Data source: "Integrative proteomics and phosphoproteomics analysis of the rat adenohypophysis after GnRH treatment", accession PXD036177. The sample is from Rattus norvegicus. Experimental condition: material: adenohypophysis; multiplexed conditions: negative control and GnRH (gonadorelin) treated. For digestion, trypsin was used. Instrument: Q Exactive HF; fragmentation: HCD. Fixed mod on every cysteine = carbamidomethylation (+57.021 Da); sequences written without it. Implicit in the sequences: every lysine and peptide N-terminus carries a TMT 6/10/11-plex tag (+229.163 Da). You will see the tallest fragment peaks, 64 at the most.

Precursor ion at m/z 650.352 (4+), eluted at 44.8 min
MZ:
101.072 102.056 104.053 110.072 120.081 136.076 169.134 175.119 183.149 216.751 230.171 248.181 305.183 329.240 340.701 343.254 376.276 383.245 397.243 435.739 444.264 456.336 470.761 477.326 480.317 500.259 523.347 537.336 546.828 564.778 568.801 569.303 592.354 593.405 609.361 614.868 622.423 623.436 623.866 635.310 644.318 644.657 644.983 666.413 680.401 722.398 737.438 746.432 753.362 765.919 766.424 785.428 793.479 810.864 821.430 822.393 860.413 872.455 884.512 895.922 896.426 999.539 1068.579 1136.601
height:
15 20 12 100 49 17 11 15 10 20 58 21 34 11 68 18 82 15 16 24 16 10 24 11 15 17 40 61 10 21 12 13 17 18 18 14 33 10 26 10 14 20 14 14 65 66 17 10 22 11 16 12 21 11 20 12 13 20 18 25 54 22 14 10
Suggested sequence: IHEAIM[Oxidation]QSPPIHDFDVFK (confidence 0.99)
Modified residues: oxidation on M6
Chemical formula: C114[13C]8H186N26[15N]2O32S
Matched intensity: 59%
Protein match: Damage-control phosphatase ARMT1 (Armt1, Q6AYT5)
Protein's organism: Rattus norvegicus
Measured neutral mass: 2597.379 Da
Peaks accounted for:
imm H: 110.07
y1: 376.28
b4++: 340.70
y10++: 722.40
b4: 680.40
cleaved tag: 230.17
imm F: 120.08
y2: 523.35
b3++: 305.18
y3: 622.42
b6++: 470.76
y6: 999.54
b5: 793.48
y12-NH3++: 821.43
imm E: 102.06
b1: 343.25
y5: 884.51
b3: 609.36
y4: 737.44
b5++: 397.24
y11++ isotope: 766.42
imm Q: 101.07
b2: 480.32
b7: 1068.58
b8-H2O++: 569.30
y7++: 568.80
imm M: 104.05
y11++: 765.92
y7: 1136.60